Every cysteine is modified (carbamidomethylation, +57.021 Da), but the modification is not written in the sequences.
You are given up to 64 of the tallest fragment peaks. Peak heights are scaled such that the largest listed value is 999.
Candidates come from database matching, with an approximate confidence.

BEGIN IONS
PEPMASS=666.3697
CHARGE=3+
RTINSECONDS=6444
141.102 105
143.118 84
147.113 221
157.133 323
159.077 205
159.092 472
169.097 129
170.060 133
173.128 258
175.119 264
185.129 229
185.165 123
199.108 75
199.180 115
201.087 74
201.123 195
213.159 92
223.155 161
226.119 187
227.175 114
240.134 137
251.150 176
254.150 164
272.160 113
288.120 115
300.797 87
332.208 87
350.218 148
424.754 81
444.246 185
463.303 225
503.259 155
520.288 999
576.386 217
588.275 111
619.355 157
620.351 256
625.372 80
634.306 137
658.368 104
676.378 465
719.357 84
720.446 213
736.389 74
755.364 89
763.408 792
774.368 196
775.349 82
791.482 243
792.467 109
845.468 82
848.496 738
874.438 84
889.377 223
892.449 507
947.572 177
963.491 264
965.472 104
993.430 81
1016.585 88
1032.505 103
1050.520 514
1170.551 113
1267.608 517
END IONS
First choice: HIVIISGAGVSAESGVPTFR
Estimated confidence: probable
Formula: C89H145N25O27 | Monoisotopic mass: 1996.0742 Da | Error: +6.6 ppm | Intensity explained: 64% | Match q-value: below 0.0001 | Species: Rattus norvegicus | Order not fixed by the main ion series: H1-I2, P17-F19
Explained peaks: 520.288: y4, 763.408: y7, 848.496: b9, 1050.520: y10, 892.449: y8, 676.378: y6, 963.491: y9, 175.119: y1, 173.128: internal-IS-28, 791.482: b8, 463.303: b4, 576.386: b5, 720.446: b7, 159.077: internal-SA, 201.123: internal-IS, 947.572: b10, 251.150: b2, 254.150: internal-GVP, 223.155: a2, 619.355: y5, 503.259: y4-17, 350.218: b3, 185.165: internal-IV-28, 199.180: internal-II-28, 288.120: internal-SAE, 227.175: internal-II, 658.368: y6-18, 1032.505: y10-18, 213.159: internal-IV, 1016.585: b11-18, 332.208: b6(2+), 874.438: y8-18, 424.754: b9(2+), 199.108: internal-PT, 201.087: internal-AE

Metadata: Taxon: Rattus norvegicus. Sample details: strain: Sprague-Dawley; material: liver; treatment: none (standard diet alone); dose: 0 mg/kg body weight; medium: standard diet; time: 12 weeks. Cleaved with trypsin. Fragmentation by HCD; spectra measured on Q Exactive.